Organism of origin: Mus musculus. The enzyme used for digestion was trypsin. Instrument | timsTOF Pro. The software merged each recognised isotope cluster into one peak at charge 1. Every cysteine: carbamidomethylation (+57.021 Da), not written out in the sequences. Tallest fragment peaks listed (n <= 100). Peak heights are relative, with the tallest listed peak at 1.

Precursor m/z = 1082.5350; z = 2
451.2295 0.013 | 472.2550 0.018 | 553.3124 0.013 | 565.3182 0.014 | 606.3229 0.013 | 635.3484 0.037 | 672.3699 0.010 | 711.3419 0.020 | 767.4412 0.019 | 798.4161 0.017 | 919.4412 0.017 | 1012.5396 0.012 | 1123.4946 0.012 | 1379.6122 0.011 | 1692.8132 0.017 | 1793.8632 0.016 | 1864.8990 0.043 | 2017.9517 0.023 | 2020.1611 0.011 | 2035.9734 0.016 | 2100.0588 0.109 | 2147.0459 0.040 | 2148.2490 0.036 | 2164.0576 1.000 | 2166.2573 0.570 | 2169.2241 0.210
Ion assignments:
  711.3419 y5
  919.4412 y7
  1123.4946 y9
  1379.6122 y12
  1692.8132 y15
  1793.8632 y16
  1864.8990 y17
  472.2550 b4
  672.3699 b6
  2017.9517 b18
  553.3124 b5-H2O
  767.4412 b7-H2O
  2164.0576 parent
Assignment: WLATVTLGQAGM(ox)HATYYHK
Posterior probability: 90%
Modifications: oxidation on M12 | Elemental formula: C99H146N26O27S | Monoisotopic mass: 2163.0571 Da | Backbone bonds with an ion: 9 of 18 | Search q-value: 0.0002 | From protein: Mitochondrial import receptor subunit TOM40 homolog (Tomm40, Q9QYA2) | Measured neutral mass: 2163.055 Da | Cleavage: one end was not made by the enzyme